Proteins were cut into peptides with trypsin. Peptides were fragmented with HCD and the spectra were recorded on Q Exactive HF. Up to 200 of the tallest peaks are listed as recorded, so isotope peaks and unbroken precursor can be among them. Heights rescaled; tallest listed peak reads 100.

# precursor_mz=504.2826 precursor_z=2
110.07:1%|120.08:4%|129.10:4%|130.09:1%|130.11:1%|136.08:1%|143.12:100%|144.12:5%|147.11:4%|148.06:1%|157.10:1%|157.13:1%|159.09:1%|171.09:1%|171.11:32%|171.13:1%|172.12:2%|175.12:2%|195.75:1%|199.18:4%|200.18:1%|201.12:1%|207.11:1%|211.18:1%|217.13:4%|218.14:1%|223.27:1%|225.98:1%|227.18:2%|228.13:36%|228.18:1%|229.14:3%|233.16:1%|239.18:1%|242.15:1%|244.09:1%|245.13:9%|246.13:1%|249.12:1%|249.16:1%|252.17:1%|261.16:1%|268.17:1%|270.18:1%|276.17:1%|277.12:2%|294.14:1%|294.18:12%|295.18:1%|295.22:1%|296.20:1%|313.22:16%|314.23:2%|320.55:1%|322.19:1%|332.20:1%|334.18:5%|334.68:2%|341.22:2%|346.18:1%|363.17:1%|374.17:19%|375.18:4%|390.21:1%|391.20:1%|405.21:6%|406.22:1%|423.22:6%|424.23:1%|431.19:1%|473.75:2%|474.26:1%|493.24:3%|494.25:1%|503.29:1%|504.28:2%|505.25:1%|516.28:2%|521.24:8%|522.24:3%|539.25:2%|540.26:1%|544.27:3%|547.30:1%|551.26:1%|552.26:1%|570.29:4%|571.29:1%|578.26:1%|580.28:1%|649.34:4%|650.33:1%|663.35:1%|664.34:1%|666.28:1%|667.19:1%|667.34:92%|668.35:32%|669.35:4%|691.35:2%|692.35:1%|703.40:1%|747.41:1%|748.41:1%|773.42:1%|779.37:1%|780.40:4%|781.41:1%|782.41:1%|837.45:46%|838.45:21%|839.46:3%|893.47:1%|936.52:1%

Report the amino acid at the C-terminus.
That is lysine (K).

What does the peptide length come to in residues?
Peptide length = 9 residues.

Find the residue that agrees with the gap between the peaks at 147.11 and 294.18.
A residue mass of 147.07, that of phenylalanine (F), matches the observed gap of 147.07.

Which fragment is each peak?
147.11: y1, 294.18: y2, 423.22: y3, 570.29: y4, 667.34: y5, 334.18: y5^2, 837.45: y7, 936.52: y8, 171.11: b2, 228.13: b3, 341.22: b4, 129.10: y1-H2O, 130.09: y1-NH3, 276.17: y2-H2O, 405.21: y3-H2O, 649.34: y5-H2O, 143.12: a2, 313.22: a4, 504.28: precursor^2, 157.10: int. VG, 217.13: int. PF-CO, 245.13: int. PF, 249.12: int. FE-CO, 268.17: int. GIP, 270.18: int. VGI, 277.12: int. FE, 374.17: int. PFE, 521.24: int. PFEF, 120.08: immonium F, 130.11: y1-H2O iso1, 144.12: a2 iso1, 172.12: b2 iso1, 218.14: int. PF-CO iso1, 229.14: b3 iso1, 246.13: int. PF iso1, 314.23: a4 iso1, 334.68: y5^2 iso1, 375.18: int. PFE iso1, 406.22: y3-H2O iso1, 424.23: y3 iso1, 522.24: int. PFEF iso1, 571.29: y4 iso1, 650.33: y5-H2O iso1, 668.35: y5 iso1, 669.35: y5 iso2, 838.45: y7 iso1, 839.46: y7 iso2

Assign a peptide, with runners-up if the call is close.
  AVGIPFEFK - 99%